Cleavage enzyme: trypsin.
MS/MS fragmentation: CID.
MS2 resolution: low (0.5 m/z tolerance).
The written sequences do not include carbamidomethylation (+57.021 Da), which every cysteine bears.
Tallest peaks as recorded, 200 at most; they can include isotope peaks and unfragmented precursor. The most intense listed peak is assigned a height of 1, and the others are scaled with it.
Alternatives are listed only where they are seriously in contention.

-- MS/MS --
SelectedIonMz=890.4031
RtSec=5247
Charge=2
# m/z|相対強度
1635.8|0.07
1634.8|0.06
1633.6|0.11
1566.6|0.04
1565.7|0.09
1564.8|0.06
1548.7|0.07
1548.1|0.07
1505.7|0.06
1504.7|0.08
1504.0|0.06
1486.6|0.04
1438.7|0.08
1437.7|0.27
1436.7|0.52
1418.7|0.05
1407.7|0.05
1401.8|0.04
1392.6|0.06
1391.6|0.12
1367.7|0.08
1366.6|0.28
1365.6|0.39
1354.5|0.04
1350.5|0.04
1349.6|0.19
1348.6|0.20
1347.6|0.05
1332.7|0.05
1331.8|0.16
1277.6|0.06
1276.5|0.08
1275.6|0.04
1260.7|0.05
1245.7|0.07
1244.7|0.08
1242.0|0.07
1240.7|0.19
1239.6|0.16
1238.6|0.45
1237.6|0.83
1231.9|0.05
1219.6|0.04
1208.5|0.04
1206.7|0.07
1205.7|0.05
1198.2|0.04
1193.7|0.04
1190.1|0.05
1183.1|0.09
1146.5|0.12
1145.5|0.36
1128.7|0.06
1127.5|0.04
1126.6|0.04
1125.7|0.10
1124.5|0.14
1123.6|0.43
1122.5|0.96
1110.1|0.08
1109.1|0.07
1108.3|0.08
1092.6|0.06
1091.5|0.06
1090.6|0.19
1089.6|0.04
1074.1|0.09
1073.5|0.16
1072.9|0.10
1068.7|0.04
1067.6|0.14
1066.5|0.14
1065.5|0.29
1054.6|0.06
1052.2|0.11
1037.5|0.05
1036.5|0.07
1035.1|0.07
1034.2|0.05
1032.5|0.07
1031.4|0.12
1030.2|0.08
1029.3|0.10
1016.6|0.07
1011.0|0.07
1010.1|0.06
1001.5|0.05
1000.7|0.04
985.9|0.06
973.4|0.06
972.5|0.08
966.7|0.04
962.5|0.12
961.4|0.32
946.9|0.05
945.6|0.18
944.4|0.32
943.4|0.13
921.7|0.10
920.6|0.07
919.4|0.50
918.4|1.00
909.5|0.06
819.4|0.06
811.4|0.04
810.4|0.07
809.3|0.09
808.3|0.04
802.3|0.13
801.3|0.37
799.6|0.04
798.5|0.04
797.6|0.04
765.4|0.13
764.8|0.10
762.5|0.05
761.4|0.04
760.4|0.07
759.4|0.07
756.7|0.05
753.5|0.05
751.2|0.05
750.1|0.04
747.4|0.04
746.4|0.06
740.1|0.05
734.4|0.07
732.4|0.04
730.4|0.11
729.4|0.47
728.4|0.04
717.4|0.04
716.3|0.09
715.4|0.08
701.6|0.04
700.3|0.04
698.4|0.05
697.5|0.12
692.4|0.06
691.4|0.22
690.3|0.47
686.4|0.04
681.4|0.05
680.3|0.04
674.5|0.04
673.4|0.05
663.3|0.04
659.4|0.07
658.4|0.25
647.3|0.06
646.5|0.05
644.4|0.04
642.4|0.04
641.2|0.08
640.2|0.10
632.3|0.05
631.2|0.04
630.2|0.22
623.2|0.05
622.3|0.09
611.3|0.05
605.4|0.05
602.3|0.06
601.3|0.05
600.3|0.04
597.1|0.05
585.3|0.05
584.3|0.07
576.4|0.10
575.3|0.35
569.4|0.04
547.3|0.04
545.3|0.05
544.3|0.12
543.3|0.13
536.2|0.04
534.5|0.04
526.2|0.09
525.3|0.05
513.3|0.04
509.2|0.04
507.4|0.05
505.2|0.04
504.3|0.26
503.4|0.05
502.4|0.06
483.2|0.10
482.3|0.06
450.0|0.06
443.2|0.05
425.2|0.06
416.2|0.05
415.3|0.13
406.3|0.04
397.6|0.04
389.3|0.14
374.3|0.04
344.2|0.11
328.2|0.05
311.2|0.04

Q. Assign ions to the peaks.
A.
ion	m/z
b3	344.2
y3	389.3
b4	415.3
y4	504.3
y4 M+1	505.2
b5-H2O	525.3
b5-NH3	526.2
b5	543.3
y5	575.3
y5 M+1	576.4
a6	630.2
b6-H2O	640.2
b6	658.4
b6 M+1	659.4
y6	690.3
y6 M+1	691.4
b7	715.4
y7	819.4
y8	918.4
y8 M+1	919.4
b9-H2O	943.4
b9-NH3	944.4
b9-NH3 M+1	945.6
b9	961.4
b9 M+1	962.5
y9	1065.5
y9 M+1	1066.5
b10-NH3	1073.5
y10	1122.5
y10 M+1	1123.6
y11-H2O	1219.6
y11	1237.6
y11 M+1	1238.6
b12	1276.5
b12 M+1	1277.6
y12-H2O	1347.6
y12-NH3	1348.6
y12-NH3 M+1	1349.6
y12	1365.6
y12 M+1	1366.6
b13	1391.6
b13 M+1	1392.6
y13-H2O	1418.7
y13	1436.7
y13 M+1	1437.7
b14-H2O	1486.6
b14	1504.7
b14 M+1	1505.7
y14	1564.8
b15	1633.6
b15 M+1	1634.8

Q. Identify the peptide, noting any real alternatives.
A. SQQAQDGFVEDADLEK
Match confidence: very strong, 99%
Alternative assignments: none in contention

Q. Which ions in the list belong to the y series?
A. y3, y4, y5, y6, y7, y8, y9, y10, y11, y12, y13 and y14.

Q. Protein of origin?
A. Uncharacterized protein (B9G79_14370, A0A1Z3NB57, Bdellovibrio bacteriovorus), residues 67 to 82.